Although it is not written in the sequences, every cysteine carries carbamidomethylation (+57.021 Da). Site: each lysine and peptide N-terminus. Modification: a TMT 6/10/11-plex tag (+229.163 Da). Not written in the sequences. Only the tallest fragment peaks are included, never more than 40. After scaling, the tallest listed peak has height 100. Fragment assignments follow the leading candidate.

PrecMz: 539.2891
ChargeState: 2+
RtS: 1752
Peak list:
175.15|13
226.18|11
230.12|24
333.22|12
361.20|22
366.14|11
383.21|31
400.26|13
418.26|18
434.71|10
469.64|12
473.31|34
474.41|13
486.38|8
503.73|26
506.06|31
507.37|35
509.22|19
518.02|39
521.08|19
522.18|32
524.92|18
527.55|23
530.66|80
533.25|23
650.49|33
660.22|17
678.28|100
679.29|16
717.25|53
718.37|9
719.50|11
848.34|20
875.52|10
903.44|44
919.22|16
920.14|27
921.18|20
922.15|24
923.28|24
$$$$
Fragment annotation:
  175.15 y1
  400.26 y3
  717.25 y6
  361.20 b1
  418.26 b2
  678.28 b4
  903.44 b6
  383.21 y3-NH3
  333.22 a1
  660.22 y5 or b4-H2O
  530.66 precursor-H2O 2+
  679.29 b4 isotope
  718.37 y6 isotope
Call: MGPYPQR
Conf.: 0.60
Precursor neutral mass: 1076.564 Da

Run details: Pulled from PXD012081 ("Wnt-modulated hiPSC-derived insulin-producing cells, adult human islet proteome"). Sample organism: Homo sapiens. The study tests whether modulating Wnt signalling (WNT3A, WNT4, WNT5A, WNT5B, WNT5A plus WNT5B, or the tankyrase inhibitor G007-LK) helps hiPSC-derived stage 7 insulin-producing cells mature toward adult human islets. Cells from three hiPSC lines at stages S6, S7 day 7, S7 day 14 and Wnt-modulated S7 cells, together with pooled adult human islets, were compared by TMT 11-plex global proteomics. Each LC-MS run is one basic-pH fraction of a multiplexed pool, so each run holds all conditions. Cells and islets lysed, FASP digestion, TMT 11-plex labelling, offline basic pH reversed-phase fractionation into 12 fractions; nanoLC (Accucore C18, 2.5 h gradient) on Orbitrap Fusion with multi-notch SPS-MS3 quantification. Experimental condition: run type: fraction series; material: hiPSC-derived pancreatic endocrine cells and adult pancreatic islets (mixed in TMT pool); extract: basic pH reversed-phase peptide fraction. Cleaved with trypsin. Mass spectrometer: Orbitrap Fusion. Fragmentation method: CID. Expect fragment mass errors of up to 0.5 m/z.